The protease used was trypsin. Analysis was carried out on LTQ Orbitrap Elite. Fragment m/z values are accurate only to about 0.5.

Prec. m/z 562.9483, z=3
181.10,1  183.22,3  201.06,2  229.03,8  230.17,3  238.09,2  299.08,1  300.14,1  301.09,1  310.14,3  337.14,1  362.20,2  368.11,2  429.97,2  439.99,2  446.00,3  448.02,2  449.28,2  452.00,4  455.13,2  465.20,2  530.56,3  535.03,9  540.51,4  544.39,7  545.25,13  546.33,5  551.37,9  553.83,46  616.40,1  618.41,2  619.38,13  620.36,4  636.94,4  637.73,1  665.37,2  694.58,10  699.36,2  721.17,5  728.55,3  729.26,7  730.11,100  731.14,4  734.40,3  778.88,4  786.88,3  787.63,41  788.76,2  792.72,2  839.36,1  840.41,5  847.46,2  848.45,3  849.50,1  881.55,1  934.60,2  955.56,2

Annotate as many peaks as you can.
y12^2 at 730.11, y13^2 at 787.63, y5 at 619.38, y11^2 at 694.58, b9^2 at 535.03, b2 at 229.03, y5 isotope at 620.36, y10^2 at 636.94, y7 at 848.45, y6 at 734.40, a2 at 201.06, y7 isotope at 849.50

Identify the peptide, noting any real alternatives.
LDADK[Label:2H(4)]YENDPELEK[Label:2H(4)], probability 0.99

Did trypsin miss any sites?
None were missed.

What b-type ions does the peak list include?
b2 and b9.